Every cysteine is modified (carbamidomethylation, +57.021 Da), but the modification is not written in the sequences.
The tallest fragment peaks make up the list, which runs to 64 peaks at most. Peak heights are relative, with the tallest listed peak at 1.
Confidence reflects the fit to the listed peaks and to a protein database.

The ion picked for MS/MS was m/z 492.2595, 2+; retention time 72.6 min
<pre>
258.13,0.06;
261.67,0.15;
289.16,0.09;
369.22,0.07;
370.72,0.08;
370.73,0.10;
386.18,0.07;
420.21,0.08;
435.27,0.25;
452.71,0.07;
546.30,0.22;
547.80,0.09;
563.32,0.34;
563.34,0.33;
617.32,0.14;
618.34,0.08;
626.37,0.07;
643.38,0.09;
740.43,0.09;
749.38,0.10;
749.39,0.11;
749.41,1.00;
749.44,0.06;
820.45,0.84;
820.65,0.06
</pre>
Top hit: YAWQLFR
Estimated confidence: 0.98
Chemical formula: C49H66N12O10; Theoretical neutral mass: 982.5025 Da; Precursor mass error: +2.0 ppm; Stretches of unproven order: L5-R7
Peak annotations:
- 435.27: y3
- 563.34: y4
- 749.41: y5
- 820.45: y6
- 546.30: y4-NH3
- 386.18: int(AWQ)

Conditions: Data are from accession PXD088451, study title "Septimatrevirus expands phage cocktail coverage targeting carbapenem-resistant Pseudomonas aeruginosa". The sample was digested using trypsin. The mass spectrometer was timsTOF HT.